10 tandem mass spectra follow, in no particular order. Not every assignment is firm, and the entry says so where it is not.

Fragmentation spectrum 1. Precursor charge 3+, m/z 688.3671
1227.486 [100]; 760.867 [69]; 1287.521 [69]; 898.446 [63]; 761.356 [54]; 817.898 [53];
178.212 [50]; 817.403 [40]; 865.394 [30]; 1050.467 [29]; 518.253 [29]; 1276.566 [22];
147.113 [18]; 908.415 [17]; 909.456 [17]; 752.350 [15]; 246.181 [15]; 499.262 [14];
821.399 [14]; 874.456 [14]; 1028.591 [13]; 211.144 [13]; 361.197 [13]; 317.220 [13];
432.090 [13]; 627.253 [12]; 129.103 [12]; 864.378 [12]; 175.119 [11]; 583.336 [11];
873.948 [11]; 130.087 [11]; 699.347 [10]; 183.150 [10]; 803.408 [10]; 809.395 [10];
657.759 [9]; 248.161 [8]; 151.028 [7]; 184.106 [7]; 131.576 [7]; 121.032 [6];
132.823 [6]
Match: QRVDNN[Deamidated]VAHLQDELIAVK
Estimated confidence: low
Alternative assignments: QRVDN[Deamidated]NVAHLQDELIAVK, low
Fragment annotation (top candidate): 129.10 = y1-H2O, 130.09 = y1-NH3, 147.11 = y1, 184.11 = b3-NH3++, 246.18 = y2, 317.22 = y3, 499.26 = b4, 518.25 = b9++, 583.34 = y10++, 752.35 = b13-NH3++, 760.87 = b13++, 809.40 = b7-H2O, 817.40 = b14++, 817.90 = b14++ isotope, 873.95 = b15++, 874.46 = b15++ isotope, 898.45 = b8, 909.46 = b16++, 1028.59 = y9

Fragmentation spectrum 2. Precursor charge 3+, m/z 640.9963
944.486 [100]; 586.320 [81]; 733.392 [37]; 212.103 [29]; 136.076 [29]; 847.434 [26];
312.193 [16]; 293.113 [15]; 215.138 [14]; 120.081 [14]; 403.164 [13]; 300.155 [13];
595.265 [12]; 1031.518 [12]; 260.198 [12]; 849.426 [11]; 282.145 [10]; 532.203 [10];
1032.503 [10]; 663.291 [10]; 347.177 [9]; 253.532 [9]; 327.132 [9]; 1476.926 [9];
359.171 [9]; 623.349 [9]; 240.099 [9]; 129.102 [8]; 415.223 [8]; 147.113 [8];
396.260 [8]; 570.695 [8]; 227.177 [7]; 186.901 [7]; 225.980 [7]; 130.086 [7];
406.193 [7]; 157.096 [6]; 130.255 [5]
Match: EQYELLISPNFPNDIK picked at isotope +1
Estimated confidence: high
Modifications: none | Intensity explained: 71%
Fragment annotation: 120.08 = imm F, 129.10 = y1-H2O, 130.09 = y1-NH3, 136.08 = imm Y, 147.11 = y1, 212.10 = internal-PN, 227.18 = internal-LL, 240.10 = b2-H2O, 260.20 = y2, 293.11 = internal-YE, 327.13 = internal-PND, 359.17 = internal-PNF, 403.16 = b3-H2O, 532.20 = b4-H2O, 586.32 = y5, 663.29 = b5, 733.39 = y6, 847.43 = y7, 944.49 = y8, 1031.52 = y9

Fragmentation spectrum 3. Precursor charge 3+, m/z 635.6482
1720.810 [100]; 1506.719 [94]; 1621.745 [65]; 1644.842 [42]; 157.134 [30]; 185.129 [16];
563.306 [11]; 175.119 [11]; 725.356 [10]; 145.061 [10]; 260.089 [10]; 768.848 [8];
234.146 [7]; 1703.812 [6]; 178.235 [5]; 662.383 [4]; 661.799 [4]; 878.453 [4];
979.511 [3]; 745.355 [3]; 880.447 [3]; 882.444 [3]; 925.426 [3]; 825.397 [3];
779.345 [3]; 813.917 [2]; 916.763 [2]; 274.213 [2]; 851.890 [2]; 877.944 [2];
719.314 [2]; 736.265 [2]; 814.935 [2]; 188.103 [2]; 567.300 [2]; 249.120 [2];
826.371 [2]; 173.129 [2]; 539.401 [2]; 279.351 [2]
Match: SGDPERPSVTDTVETVSK picked at isotope +1
Estimated confidence: fairly high
Modifications: none | Intensity explained: 21%
Fragment annotation: 145.06 = b2, 234.15 = y2, 260.09 = b3, 563.31 = y5, 662.38 = y6, 813.92 = y15-H2O++, 826.37 = b8, 878.45 = y8, 880.45 = y16++, 925.43 = b9, 979.51 = y9, 1644.84 = y15

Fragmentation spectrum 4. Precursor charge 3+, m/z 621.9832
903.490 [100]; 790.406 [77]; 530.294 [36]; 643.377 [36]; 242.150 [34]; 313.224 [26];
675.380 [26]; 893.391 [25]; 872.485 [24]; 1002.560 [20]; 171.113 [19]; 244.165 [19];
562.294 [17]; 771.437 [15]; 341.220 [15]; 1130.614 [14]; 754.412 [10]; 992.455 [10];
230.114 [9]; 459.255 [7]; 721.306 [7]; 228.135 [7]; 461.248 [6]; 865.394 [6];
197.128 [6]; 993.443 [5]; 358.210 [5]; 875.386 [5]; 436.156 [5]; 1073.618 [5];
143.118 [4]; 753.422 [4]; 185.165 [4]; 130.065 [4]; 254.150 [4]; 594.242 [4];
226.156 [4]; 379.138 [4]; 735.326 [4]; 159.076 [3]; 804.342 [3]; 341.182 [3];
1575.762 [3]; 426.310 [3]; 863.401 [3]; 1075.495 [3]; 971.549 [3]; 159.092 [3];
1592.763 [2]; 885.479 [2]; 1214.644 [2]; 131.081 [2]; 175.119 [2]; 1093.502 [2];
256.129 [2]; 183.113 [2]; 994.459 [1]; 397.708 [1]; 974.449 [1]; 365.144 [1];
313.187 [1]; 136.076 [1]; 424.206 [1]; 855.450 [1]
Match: KSNTVEKC[Carbamidomethyl]EQSIQSPK picked at isotope +1
Estimated confidence: very low
Alternative assignments: C[Carbamidomethyl]AQAKQFGTTQGRWPK, very low
Fragment annotation (top candidate): 226.16 = y2-H2O, 244.17 = y2, 313.19 = y3-H2O, 459.26 = y4, 530.29 = b5

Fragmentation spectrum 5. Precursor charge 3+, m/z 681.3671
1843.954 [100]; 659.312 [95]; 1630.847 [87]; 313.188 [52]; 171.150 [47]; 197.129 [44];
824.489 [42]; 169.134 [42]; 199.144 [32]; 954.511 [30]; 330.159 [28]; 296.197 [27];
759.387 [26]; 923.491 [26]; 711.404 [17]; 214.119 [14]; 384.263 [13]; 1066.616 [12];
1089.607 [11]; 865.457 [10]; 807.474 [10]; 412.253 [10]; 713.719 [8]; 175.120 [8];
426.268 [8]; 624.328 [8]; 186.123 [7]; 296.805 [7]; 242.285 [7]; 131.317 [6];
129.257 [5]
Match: VVNVLADLLEPVVPQSGDR plus a sodium ion in place of a proton (+21.982 Da), site not determined
Estimated confidence: fairly high
Fragment annotation: 169.13 = internal-PV-CO, 171.15 = a2, 175.12 = y1, 186.12 = internal-VN-CO, 197.13 = internal-PV, 199.14 = b2, 214.12 = internal-VN, 296.20 = internal-PVV, 313.19 = b3, 330.16 = y6++, 384.26 = a4, 412.25 = b4, 659.31 = y6, 711.40 = b7, 759.39 = y14++, 824.49 = b8, 865.46 = y16++, 954.51 = y9, 1630.85 = y15, 1843.95 = y17

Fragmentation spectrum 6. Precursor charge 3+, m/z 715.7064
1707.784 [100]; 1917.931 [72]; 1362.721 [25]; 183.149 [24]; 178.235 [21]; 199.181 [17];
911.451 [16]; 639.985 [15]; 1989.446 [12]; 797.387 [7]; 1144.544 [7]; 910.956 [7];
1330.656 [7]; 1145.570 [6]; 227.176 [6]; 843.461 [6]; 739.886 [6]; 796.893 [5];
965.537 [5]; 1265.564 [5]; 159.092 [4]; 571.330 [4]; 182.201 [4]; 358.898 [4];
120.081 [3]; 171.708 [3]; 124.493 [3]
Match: ILPIDDDGDINVIASFDRR picked at isotope +1
Estimated confidence: medium
Fragment annotation: 120.08 = imm F, 199.18 = a2, 227.18 = b2, 639.99 = y17+++, 796.89 = y14++, 910.96 = y16++, 911.45 = y16++ isotope, 1362.72 = y12, 1707.78 = y15, 1917.93 = y17

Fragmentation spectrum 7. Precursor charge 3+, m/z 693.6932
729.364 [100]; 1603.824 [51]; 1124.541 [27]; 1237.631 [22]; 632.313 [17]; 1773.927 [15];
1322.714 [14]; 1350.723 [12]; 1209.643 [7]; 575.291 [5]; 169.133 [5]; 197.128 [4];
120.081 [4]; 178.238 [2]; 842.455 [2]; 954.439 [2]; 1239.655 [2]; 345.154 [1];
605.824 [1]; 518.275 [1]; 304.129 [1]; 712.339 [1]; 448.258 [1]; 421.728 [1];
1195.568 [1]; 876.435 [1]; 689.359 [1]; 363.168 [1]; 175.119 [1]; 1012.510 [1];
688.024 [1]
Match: TGFGLPEVMLGLLPGGGGTQR with a sodium ion in place of a proton (+21.982 Da); the site is not settled
Estimated confidence: fairly high
Fragment annotation: 120.08 = imm F, 175.12 = y1, 345.15 = b4-H2O, 363.17 = b4, 421.73 = y9++, 518.28 = y5, 575.29 = y6, 632.31 = y7, 688.02 = precursor-NH3+++, 712.34 = y8-NH3, 729.36 = y8, 842.46 = y9, 954.44 = b9, 1124.54 = b11, 1237.63 = b12, 1239.66 = y13-NH3, 1322.71 = a13, 1350.72 = b13, 1603.82 = y16, 1773.93 = y18

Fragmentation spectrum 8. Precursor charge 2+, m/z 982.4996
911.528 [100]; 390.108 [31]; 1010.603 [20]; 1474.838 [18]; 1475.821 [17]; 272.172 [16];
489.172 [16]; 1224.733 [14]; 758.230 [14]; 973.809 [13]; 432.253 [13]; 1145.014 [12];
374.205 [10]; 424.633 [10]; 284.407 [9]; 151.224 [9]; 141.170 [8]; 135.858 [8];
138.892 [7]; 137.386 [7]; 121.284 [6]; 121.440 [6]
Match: C[Carbamidomethyl]DNVSYTLVPVGGIAELR picked at isotope +1
Estimated confidence: fairly high
Modifications: carbamidomethylation on C1 | Intensity explained: 54%
Fragment annotation: 390.11 = b3, 489.17 = b4, 911.53 = y9, 1010.60 = y10, 1224.73 = y12, 1474.84 = y14

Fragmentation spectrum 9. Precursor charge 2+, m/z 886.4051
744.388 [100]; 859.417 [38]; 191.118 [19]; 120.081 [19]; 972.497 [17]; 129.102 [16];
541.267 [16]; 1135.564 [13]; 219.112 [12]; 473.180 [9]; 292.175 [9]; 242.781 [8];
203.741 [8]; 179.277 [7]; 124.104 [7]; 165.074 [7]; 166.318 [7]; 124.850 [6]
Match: FATDDSYLDPTNLN[Deamidated]GK
Estimated confidence: low
Alternative assignments: FATDDSYLDPTN[Deamidated]LNGK, very low
Fragment annotation (top candidate): 120.08 = imm F, 129.10 = y1-H2O, 191.12 = a2, 219.11 = b2, 744.39 = y7, 859.42 = y8, 972.50 = y9, 1135.56 = y10

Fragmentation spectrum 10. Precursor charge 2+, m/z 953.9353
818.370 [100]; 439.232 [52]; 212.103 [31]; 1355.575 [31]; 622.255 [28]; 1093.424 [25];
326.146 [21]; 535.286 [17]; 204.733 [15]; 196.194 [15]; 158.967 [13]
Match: NPNLIYVC[Carbamidomethyl]DPVMGDN[Deamidated]GK
Estimated confidence: medium
Fragment annotation: 212.10 = b2, 326.15 = b3, 439.23 = b4, 535.29 = b5-NH3, 622.26 = y6, 818.37 = y8, 1093.42 = y10, 1355.58 = y12

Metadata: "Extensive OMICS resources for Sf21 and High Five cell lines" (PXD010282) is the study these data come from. Organisms in this study: Spodoptera frugiperda and Trichoplusia ni. Peptides were produced with trypsin as the protease. These are deconvoluted peaks, so an ion of higher charge, the precursor included, can appear at its 1+ m/z.